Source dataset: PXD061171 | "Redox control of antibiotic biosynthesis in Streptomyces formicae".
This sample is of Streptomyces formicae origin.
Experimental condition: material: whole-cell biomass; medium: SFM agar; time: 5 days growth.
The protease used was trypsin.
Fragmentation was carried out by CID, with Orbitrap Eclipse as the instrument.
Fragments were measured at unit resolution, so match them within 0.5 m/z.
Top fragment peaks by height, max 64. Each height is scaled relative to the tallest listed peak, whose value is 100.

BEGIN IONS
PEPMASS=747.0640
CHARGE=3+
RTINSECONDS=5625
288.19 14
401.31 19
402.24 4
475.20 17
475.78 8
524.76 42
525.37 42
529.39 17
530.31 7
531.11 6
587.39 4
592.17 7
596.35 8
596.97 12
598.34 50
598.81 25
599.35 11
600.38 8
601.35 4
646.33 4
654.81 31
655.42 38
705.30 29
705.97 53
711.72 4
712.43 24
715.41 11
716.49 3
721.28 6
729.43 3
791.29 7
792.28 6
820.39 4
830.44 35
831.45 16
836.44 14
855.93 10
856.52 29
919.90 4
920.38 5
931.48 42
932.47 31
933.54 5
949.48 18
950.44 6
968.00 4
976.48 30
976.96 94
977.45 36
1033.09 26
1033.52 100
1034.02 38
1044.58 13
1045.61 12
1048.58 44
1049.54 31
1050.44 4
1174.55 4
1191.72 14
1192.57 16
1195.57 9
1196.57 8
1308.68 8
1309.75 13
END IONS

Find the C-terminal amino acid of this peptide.
Residue: arginine (R).

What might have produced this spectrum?
[TMTpro]-TGEEDLVFITDDAQLLR
Confidence: firm
Other contenders: none close

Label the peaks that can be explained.
y2 288.19, y3 401.31, y3 isotope 402.24, b7^2 524.76, y4 529.39, y4 isotope 530.31, y10-18^2 587.39, y10^2 596.35, b8^2 598.34, b9^2 654.81, b10^2 705.30, y6 715.41, y6 isotope 716.49, b4 721.28, b12^2 820.39, y7 830.44, y7 isotope 831.45, b5 836.44, b13^2 855.93, b14^2 919.90, y8 931.48, y8 isotope 932.47, b6 949.48, b6 isotope 950.44, b15^2 976.96, b16^2 1033.52, y9 1044.58, b7 1048.58, b7 isotope 1049.54, y10 1191.72, b8 1195.57, b8 isotope 1196.57, b9 1308.68